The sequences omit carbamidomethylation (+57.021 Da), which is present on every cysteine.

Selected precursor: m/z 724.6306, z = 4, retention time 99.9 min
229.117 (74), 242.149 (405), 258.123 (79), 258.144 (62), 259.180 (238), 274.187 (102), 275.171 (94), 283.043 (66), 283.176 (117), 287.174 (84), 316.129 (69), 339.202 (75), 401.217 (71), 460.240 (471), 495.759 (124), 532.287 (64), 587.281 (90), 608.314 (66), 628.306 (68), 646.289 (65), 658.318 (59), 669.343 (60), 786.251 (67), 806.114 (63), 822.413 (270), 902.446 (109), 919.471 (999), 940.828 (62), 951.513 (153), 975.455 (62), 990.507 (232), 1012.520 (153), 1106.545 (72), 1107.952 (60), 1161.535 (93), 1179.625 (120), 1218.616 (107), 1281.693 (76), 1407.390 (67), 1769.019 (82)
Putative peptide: AAVAWEPGKPLSIEEVEVAPPNAHEVR
Estimated confidence: 90%
Also possible: nothing close
Modified residues: none
Monoisotopic mass: 2894.4927 Da
Error: +0.2 ppm
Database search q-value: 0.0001
Residues whose order the peaks leave open: A1-V3, A4-E6, P7-V16, E17-V18, P21-E25, V26-R27
Ion assignments:
ion	m/z
y2	274.187
y7	822.413
y8	919.471
y8++	460.240
y9	990.507
y9++	495.759
y11	1218.616
b3	242.149
b6	628.306
y8-NH3	902.446
internal EV	229.117
internal AW	258.123
internal PGK	283.176
internal WE	316.129
internal PPNAHE	646.289
internal PLSIEE	669.343

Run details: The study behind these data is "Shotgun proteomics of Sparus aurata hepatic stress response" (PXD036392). organism=Sparus aurata. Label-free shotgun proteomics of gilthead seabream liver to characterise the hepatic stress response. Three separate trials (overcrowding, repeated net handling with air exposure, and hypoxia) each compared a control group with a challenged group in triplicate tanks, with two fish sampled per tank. Sample conditions: material: liver; trial: overcrowding; time: 54 days. Cleavage enzyme: trypsin. What were the spectra measured on? Q Exactive.